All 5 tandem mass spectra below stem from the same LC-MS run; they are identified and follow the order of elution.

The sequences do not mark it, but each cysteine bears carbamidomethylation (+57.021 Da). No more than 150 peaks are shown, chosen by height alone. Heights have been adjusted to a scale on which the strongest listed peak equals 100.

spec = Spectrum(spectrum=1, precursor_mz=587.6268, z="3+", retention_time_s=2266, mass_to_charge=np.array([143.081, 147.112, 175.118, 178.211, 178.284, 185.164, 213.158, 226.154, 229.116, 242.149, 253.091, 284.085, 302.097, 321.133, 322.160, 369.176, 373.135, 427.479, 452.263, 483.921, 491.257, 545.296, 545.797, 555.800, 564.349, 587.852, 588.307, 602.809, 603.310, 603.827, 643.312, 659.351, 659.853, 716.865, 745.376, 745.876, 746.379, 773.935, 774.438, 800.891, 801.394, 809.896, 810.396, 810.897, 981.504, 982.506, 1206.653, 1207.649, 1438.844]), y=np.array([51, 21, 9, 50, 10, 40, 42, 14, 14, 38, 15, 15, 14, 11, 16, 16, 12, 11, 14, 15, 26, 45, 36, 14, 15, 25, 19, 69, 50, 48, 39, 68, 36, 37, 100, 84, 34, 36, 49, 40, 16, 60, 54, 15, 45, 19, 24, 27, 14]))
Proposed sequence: AAEGDLDADTIRADLSK (near certain)
What each peak is:
mz,ion
147.112,y1
452.263,y8^2+
545.296,y10^2+
602.809,y11^2+
659.351,y12^2+
716.865,y13^2+
745.376,y14^2+
809.896,y15^2+
143.081,b2
800.891,y15-H2O^2+
229.116,internal DL
284.085,internal EGD-H2O
302.097,internal EGD
373.135,internal AEGD
545.797,y10^2+ isotope
603.310,y11^2+ isotope
659.853,y12^2+ isotope
745.876,y14^2+ isotope
746.379,y14^2+ 2nd isotope
801.394,y15-H2O^2+ isotope
810.396,y15^2+ isotope
810.897,y15^2+ 2nd isotope

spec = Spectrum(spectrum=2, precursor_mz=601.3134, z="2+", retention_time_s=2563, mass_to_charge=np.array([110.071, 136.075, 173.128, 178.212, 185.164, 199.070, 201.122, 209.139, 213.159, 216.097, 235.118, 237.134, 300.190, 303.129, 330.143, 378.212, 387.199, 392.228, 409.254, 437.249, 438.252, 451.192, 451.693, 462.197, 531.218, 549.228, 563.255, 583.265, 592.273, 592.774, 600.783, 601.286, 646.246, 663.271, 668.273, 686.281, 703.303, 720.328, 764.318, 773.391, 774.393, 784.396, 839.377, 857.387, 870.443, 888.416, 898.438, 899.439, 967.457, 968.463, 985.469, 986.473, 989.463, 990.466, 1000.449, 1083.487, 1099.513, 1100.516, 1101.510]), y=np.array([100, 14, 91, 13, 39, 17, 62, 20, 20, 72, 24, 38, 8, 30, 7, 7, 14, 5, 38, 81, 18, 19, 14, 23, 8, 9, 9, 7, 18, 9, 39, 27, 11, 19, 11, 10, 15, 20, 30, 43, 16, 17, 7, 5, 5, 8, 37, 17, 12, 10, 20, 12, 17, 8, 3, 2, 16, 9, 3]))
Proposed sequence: VLTDPIWSDR (very likely)
What each peak is:
mz,ion
563.255,y4
773.391,y6
387.199,y6^2+
888.416,y7
989.463,y8
213.159,b2
185.164,a2
774.393,y6 isotope
990.466,y8 isotope

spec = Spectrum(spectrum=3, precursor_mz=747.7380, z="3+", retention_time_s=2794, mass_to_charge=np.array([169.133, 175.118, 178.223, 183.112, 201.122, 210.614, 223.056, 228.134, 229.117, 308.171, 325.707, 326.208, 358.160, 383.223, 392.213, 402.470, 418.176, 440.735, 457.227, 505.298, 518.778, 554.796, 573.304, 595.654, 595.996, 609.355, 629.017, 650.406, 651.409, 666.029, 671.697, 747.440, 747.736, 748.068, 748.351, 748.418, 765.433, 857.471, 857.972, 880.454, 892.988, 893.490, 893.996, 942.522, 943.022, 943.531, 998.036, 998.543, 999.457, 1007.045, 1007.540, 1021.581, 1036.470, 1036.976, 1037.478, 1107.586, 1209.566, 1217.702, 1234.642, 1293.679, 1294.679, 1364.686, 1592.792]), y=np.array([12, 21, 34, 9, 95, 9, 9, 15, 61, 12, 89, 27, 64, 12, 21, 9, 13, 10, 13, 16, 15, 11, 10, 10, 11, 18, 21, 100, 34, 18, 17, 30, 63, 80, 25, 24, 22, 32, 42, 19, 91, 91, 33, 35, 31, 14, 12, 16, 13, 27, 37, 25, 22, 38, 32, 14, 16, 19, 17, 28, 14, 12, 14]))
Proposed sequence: DLEVAGLHLSVAGVDDPHLKR (near certain)
What each peak is:
mz,ion
175.118,y1
650.406,y5
325.707,y5^2+
765.433,y6
383.223,y6^2+
880.454,y7
440.735,y7^2+
518.778,y9^2+
1107.586,y10
1293.679,y12
857.471,y16^2+
892.988,y17^2+
942.522,y18^2+
1007.045,y19^2+
671.697,y19^3+
229.117,b2
358.160,b3
457.227,b4
998.036,y19-H2O^2+
201.122,a2
747.736,prec^3+
228.134,internal VAG
308.171,internal GLH
326.208,y5^2+ isotope
651.409,y5 isotope
748.068,prec^3+ isotope
857.972,y16^2+ isotope
893.490,y17^2+ isotope
893.996,y17^2+ 2nd isotope
943.022,y18^2+ isotope
943.531,y18^2+ 2nd isotope
998.543,y19-H2O^2+ isotope
1007.540,y19^2+ isotope
1294.679,y12 isotope

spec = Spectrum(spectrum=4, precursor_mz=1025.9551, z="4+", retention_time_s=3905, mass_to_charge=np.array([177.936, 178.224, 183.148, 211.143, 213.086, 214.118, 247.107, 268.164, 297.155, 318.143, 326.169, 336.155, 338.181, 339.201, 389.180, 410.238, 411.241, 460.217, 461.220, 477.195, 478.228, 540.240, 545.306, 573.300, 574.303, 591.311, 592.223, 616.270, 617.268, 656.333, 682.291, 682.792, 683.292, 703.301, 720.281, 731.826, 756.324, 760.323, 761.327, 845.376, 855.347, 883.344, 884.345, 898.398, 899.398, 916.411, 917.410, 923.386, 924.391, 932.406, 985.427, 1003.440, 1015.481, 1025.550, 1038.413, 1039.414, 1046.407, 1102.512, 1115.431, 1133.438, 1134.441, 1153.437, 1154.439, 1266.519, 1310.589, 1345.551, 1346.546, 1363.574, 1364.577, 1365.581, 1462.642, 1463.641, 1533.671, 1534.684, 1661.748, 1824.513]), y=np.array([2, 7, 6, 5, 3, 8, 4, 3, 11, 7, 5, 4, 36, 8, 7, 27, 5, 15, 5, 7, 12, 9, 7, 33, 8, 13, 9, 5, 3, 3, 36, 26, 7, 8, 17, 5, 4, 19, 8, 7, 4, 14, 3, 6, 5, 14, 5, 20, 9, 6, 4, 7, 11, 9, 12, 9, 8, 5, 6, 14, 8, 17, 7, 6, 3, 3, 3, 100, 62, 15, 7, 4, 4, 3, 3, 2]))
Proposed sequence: AAAYTIPSYEDQYYSPDFGQATGAAVPLDDYGYSDYR (very likely)
What each peak is:
mz,ion
338.181,y2
540.240,y4
703.301,y5
760.323,y6
923.386,y7
1038.413,y8
1153.437,y9
1266.519,y10
1363.574,y11
682.291,y11^2+
1462.642,y12
731.826,y12^2+
1533.671,y13
1661.748,y15
214.118,b3
478.228,b5
591.311,b6
1310.589,b12
460.217,b5-H2O
573.300,b6-H2O
183.148,internal IP-CO
211.143,internal IP
213.086,internal PD
268.164,internal AVP
318.143,internal AYT-H2O
326.169,internal PLD
336.155,internal AYT
339.201,internal AAVP
477.195,internal PSYE
592.223,internal PSYED
616.270,internal PDFGQA
720.281,internal PSYEDQ
461.220,b5-H2O isotope
574.303,b6-H2O isotope
617.268,internal PDFGQA isotope
682.792,y11^2+ isotope
683.292,y11^2+ 2nd isotope
761.327,y6 isotope
924.391,y7 isotope
1039.414,y8 isotope
1154.439,y9 isotope
1364.577,y11 isotope
1365.581,y11 2nd isotope
1463.641,y12 isotope
1534.684,y13 isotope

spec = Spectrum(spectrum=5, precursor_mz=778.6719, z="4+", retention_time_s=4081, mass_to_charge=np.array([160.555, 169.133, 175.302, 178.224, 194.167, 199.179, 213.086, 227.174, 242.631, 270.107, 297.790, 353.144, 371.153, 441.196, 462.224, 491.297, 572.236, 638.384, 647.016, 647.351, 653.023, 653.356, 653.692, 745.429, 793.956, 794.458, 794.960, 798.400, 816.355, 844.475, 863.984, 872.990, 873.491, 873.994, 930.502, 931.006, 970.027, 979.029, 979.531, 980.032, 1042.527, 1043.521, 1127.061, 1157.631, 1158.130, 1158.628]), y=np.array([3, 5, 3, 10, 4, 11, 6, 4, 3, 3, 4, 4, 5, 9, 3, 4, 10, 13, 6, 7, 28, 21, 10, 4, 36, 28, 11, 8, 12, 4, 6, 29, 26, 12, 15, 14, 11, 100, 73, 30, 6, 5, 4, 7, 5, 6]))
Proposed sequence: ILPVEDMPFLPDGTPVDIILNTHGVPRR (very likely)
What each peak is:
mz,ion
638.384,y11^2+
745.429,y13^2+
793.956,y14^2+
844.475,y15^2+
872.990,y16^2+
930.502,y17^2+
979.029,y18^2+
653.023,y18^3+
1157.631,y21^2+
227.174,b2
798.400,b7
1042.527,b9
863.984,y16-H2O^2+
970.027,y18-H2O^2+
199.179,a2
213.086,internal PD
270.107,internal PDG
371.153,internal PDGT
441.196,internal PVED
572.236,internal PVEDM
653.356,y18^3+ isotope
653.692,y18^3+ 2nd isotope
794.458,y14^2+ isotope
794.960,y14^2+ 2nd isotope
873.491,y16^2+ isotope
873.994,y16^2+ 2nd isotope
931.006,y17^2+ isotope
979.531,y18^2+ isotope
980.032,y18^2+ 2nd isotope
1043.521,b9 isotope
1158.130,y21^2+ isotope
1158.628,y21^2+ 2nd isotope

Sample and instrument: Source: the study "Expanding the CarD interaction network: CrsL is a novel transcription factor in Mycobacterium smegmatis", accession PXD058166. The sample is from Mycolicibacterium smegmatis. Experimental condition: material: cells; genotype: CarD-FLAG; treatment: anhydrotetracycline induction; dose: 1 ng/mL anhydrotetracycline; time: stationary phase (24 h); medium: Middlebrook 7H9 with 0.2% glycerol and 0.05% Tween 80; extract: anti-FLAG immunoprecipitation eluate. Protein cleavage by trypsin. Note that the data were acquired on Orbitrap Fusion Lumos with HCD fragmentation.